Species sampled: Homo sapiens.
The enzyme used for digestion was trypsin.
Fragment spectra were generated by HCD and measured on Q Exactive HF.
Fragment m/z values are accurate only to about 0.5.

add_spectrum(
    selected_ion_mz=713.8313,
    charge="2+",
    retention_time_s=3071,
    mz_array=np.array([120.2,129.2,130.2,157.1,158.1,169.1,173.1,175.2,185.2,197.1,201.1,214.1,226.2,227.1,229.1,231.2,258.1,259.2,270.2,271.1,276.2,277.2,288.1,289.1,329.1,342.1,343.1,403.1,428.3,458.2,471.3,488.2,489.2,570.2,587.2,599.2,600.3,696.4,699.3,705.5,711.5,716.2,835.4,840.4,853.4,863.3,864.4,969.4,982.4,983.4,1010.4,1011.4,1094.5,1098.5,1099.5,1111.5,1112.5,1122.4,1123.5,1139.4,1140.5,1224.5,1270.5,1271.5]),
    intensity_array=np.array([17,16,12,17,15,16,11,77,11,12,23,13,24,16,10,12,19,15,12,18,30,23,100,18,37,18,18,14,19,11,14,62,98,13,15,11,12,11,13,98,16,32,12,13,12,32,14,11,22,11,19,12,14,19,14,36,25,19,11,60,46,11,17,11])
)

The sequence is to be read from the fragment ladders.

A precursor at m/z 713.8313 with charge 2+ means a neutral mass of 1425.648 Da.

Stepping through the y ions from the C-terminus, beginning from water plus a proton (19.018):
y1 175.2: +156.2 = R
y2 288.1: +112.9 = L/I
y? 711.5: +423.4 = a stretch of undetermined residues
y? 840.4: +128.9 = E
y? 969.4: +129.0 = E
y? 1098.5: +129.1 = E
y? 1270.5: +172.0 = a gap that may be A + T, or D + G (this step gives no order)
End of the y ladder to MH+: 156.2 = R

b series from the N-terminal end, starting value H+ (1.007):
b2 214.1: +213.1 = a gap that may be G + R, or N + V (this step gives no order)
b3 329.1: +115.0 = D
b4 458.2: +129.1 = E
b5 587.2: +129.0 = E
b6 716.2: +129.0 = E
b7 863.3: +147.1 = F
b8 1010.4: +147.1 = F
b9 1139.4: +129.0 = E
Last b ion to whole peptide (MH+, less water): 269.2 = a gap that may be L/I + R (this step gives no order)

b 214.1 plus y 1270.5 differs from the neutral mass plus two protons by 56.9 = G

The spectrum matches RGDEEEFFEIR, whose calculated mass is 1425.652 Da. The steps do not tell L from I, so the letters chosen there are not shown by the ladders.

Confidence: near certain, 99%
Ion assignments: Imm-F 120.2, a1 129.2, y1-18 157.1, y1 175.2, b2-17 197.1, b2 214.1, y2-18 270.2, y2-17 271.1, y2 288.1, b3 329.1, b4 458.2, b5-17 or b9^2+ 570.2, b5 587.2, b6-17 699.3, y5 711.5, b6 716.2, y6 840.4, b7 863.3, b7 isotope 864.4, y7 969.4, a8 982.4, b8 1010.4, b8 isotope 1011.4, y8 1098.5, y8 isotope 1099.5, b9-17 1122.4, b9-17 isotope 1123.5, b9 1139.4, b9 isotope 1140.5, a10 1224.5, y10 1270.5, y10 isotope 1271.5